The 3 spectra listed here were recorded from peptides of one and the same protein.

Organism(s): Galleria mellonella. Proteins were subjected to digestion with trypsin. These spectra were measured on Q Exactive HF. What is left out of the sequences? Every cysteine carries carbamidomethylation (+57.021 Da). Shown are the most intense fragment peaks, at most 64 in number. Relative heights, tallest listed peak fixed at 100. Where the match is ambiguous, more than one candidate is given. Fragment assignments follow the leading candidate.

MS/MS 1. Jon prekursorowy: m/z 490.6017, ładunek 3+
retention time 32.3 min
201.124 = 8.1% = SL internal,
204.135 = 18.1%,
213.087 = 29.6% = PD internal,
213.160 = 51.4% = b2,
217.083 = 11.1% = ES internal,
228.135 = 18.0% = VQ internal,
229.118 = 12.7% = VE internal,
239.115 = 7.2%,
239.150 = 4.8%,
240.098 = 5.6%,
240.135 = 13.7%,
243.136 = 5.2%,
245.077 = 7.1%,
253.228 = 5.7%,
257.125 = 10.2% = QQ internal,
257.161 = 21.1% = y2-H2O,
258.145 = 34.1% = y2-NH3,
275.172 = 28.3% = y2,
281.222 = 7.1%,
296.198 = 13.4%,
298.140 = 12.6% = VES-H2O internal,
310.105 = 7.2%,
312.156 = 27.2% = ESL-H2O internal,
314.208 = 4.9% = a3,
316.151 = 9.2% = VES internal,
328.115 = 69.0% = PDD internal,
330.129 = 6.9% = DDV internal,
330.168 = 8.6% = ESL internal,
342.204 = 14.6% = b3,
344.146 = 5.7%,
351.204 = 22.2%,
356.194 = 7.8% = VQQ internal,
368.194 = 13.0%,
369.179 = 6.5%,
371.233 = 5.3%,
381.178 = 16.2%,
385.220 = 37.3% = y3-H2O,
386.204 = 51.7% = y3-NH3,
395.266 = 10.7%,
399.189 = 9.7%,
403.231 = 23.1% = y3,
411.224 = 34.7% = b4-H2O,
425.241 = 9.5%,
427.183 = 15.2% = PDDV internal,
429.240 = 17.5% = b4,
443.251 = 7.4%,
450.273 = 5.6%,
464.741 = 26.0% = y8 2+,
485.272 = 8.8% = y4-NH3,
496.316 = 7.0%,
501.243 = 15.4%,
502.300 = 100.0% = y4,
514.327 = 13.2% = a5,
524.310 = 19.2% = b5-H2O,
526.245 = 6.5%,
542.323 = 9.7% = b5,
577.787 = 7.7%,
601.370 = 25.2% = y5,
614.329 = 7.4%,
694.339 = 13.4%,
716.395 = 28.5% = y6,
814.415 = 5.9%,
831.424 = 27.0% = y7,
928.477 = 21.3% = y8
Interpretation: LVESLPDDVVQQK
ID confidence: 0.99
Also possible: none in contention

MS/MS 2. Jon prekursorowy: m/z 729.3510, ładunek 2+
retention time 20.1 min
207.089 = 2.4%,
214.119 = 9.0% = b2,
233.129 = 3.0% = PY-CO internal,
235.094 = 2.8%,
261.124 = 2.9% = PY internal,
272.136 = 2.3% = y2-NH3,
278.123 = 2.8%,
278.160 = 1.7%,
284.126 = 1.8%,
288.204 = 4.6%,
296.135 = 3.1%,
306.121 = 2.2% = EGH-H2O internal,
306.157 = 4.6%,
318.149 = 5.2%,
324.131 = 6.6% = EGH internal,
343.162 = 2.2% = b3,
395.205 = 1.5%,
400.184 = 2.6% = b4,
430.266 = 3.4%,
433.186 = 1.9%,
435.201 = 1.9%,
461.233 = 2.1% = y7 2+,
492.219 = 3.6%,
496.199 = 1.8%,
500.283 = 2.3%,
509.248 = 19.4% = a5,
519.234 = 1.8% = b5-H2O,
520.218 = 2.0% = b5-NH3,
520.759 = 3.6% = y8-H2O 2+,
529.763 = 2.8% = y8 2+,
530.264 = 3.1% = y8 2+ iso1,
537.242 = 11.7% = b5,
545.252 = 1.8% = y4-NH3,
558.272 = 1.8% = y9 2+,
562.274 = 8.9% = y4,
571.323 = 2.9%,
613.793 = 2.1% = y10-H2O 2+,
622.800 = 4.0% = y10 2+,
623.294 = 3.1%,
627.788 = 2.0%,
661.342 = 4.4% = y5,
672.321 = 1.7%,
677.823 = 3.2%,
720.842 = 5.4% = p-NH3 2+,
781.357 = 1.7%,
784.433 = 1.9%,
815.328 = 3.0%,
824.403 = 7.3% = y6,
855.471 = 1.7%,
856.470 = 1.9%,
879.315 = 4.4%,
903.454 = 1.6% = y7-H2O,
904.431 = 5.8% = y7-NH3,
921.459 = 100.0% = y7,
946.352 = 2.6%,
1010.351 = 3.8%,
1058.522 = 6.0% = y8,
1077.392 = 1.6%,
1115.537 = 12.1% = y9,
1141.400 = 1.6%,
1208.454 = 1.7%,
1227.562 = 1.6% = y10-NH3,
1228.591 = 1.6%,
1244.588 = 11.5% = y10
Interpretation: NVEGHPYVSWNR
ID confidence: 0.99
Also possible: none in contention

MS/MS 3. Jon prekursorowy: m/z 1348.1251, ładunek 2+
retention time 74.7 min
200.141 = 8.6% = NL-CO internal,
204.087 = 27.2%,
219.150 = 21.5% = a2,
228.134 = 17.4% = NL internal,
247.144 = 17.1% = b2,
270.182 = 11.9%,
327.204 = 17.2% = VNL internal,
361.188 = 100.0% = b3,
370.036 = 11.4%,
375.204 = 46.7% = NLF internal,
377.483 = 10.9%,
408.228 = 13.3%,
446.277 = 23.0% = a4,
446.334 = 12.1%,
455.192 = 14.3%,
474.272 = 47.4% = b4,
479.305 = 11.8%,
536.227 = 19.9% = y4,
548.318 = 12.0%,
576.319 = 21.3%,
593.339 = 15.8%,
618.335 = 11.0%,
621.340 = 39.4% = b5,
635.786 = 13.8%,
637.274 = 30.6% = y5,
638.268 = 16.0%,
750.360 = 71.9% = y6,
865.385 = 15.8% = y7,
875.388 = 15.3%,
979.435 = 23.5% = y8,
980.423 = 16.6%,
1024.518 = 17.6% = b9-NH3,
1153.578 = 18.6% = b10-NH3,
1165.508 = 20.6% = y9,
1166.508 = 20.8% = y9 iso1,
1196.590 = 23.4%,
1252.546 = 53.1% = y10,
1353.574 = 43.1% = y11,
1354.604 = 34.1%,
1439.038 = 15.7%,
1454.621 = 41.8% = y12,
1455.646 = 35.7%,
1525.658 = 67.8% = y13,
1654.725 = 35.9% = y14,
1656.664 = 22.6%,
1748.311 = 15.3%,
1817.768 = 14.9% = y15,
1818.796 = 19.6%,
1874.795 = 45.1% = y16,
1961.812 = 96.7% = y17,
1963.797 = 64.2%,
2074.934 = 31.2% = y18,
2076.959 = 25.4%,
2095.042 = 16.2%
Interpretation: FVNLFISGYEATTSWNDLTSNCR
ID confidence: 0.99
Also possible: none in contention

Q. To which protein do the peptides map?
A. Possible lysine-specific histone demethylase 1-like (LOC113514762, A0ABM3MBA7).

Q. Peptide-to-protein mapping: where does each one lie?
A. FVNLFISGYEATTSWNDLTSNCR (186-208), NVEGHPYVSWNR (211-222), LVESLPDDVVQQK (382-394).

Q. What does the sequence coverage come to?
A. 10% of the sequence (48 out of 493 residues).